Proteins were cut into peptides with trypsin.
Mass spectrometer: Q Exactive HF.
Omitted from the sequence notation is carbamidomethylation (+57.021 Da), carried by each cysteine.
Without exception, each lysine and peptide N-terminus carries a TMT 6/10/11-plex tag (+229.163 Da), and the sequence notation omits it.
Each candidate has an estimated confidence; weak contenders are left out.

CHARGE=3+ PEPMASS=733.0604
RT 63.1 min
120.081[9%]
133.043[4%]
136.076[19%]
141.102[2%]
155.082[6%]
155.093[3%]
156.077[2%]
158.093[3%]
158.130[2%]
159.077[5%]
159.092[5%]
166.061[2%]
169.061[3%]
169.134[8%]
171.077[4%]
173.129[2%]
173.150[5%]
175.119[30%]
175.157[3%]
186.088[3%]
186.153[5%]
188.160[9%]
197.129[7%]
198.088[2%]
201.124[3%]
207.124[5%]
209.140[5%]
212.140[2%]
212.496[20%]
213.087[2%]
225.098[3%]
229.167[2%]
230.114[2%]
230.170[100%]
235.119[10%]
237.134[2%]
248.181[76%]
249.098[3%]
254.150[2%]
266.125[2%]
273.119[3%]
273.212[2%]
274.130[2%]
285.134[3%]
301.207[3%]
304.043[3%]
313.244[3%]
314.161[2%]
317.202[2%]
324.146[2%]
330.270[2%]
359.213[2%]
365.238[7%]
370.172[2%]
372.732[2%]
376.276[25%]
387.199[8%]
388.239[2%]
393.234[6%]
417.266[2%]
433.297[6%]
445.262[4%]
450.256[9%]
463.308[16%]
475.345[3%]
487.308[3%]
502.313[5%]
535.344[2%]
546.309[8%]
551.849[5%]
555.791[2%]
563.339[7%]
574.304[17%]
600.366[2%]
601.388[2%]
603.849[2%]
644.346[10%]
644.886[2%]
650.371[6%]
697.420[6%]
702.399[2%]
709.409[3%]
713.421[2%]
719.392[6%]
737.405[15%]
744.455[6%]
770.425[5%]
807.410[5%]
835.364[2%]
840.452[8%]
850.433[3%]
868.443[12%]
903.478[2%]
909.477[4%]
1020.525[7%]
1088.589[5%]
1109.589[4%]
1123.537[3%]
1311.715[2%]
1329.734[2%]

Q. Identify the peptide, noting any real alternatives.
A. YGISSMIQSQEKPDR
How sure: confident, 99%
Alternative assignments: none close

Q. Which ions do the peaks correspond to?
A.
136.08: imm(Y)
158.09: y1-NH3
175.12: y1
230.17: tag ion
273.12: y2-NH3
365.24: a1
370.17: y3-NH3
372.73: y4²⁺
387.20: y3
393.23: b1
450.26: b2
535.34: a3
563.34: b3
650.37: b4
702.40: int. SQEK
709.41: a5
719.39: b5-H2O
737.41: b5
744.46: y4
840.45: a6
850.43: b6-H2O
868.44: b6
1088.59: y7
1109.59: b8
1311.72: y9-H2O
1329.73: y9

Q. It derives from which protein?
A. Aspartate--tRNA ligase, cytoplasmic (Dars1, Q922B2), residues 29 to 43.